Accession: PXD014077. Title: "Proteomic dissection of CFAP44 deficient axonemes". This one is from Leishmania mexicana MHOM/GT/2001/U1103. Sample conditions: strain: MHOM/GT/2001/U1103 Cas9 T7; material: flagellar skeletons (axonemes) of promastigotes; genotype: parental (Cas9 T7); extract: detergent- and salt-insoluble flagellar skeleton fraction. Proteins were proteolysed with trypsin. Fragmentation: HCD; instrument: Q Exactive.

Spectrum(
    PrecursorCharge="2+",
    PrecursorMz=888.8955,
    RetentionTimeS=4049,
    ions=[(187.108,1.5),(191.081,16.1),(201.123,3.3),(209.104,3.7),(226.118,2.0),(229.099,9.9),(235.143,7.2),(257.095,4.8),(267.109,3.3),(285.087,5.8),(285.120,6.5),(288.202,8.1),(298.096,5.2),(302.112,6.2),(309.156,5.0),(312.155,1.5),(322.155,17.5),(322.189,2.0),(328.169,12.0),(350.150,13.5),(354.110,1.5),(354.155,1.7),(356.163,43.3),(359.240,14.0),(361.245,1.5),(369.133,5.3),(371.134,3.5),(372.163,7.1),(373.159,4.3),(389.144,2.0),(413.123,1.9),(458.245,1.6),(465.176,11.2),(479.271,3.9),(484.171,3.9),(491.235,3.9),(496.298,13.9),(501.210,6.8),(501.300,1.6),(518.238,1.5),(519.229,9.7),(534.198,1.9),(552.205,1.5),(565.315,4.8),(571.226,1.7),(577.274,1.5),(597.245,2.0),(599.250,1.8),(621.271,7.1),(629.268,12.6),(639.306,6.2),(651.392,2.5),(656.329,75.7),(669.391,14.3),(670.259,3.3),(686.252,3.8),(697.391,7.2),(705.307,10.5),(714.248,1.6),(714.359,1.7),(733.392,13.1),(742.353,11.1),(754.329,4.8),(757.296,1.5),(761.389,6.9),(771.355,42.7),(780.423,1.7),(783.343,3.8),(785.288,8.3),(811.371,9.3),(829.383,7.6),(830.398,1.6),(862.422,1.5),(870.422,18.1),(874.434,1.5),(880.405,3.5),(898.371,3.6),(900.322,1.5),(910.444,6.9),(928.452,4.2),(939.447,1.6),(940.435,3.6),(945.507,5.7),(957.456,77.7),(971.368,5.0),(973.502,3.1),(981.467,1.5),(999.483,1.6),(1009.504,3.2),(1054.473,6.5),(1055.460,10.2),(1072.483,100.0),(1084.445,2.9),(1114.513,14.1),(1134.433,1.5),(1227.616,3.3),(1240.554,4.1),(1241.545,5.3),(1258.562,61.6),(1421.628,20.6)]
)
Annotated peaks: 288.202 [y2 +IR], 359.240 [y3 +A], 496.298 [y4 +H], 656.329 [y5 +C(+57.02)], 771.355 [y6 +D], 870.422 [y7 +V], 957.456 [y8 +S], 1072.483 [y9 +D], 1258.562 [y10 +W], 1421.628 [y11 +Y], 257.095 [b2 +C(+39.99)I], 356.163 [b3 +V], 519.229 [b4 +Y], 705.307 [b5 +W], 479.271 [y4-NH3], 639.306 [y5-NH3], 754.329 [y6-NH3], 939.447 [y8-H2O], 940.435 [y8-NH3], 1054.473 [y9-H2O], 1055.460 [y9-NH3], 1240.554 [y10-H2O], 1241.545 [y10-NH3], 621.271 [y10-NH3++], 229.099 [a2], 328.169 [a3], 491.235 [a4], 187.108 [int. SV], 209.104 [int. HA], 298.096 [int. C(+57.02)H], 302.112 [int. WD], 322.155 [int. YW-CO], 322.189 [int. HAI], 350.150 [int. YW], 369.133 [int. C(+57.02)HA], 371.134 [int. WDS-H2O], 389.144 [int. WDS], 413.123 [int. DC(+57.02)H], 465.176 [int. YWD], 552.205 [int. YWDS]
Best candidate: C(+39.99)IVYWDSVDC(+57.02)HAIR
Chance of being right: 75%